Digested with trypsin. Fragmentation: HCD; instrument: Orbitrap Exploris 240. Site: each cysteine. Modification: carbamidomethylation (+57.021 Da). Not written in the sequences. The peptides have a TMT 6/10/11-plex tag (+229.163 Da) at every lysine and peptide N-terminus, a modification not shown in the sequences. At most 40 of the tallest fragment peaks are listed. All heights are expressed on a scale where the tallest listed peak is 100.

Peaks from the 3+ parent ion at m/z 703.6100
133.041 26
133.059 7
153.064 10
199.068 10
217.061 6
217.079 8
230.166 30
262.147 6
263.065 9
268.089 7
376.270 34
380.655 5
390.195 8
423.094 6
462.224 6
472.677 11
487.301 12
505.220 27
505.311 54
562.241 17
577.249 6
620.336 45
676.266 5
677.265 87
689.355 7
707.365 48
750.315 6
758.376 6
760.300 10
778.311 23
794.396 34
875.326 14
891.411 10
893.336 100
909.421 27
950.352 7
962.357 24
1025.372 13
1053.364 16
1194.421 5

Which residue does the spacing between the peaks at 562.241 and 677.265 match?
Gap of 115.024 observed, consistent with residue mass 115.027 for aspartate (D).

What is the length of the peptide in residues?
The peptide has 14 residues.

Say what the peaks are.
376.27  y1 +K
505.31  y2 +E
620.34  y3 +D
707.37  y4 +S
794.40  y5 +S
909.42  y6 +D
390.20  b1 +C
505.22  b2 +D
562.24  b3 +G
677.27  b4 +D
778.31  b5 +T
893.34  b6 +D
1053.36  b7 +C
487.30  y2-H2O
689.36  y4-H2O
891.41  y6-H2O
760.30  b5-H2O
875.33  b6-H2O
750.32  a5
1025.37  a7
199.07  int. DT-H2O
217.08  int. DT
263.07  int. M[Oxidation]D
423.09  int. DCM[Oxidation]
133.04  imm. C(cam)
230.17  intact tag

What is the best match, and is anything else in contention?
CDGDTDCM[Oxidation]DSSDEK
Reliability: near certain

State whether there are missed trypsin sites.
It has none.

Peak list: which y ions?
y1, y2, y3, y4, y5 and y6.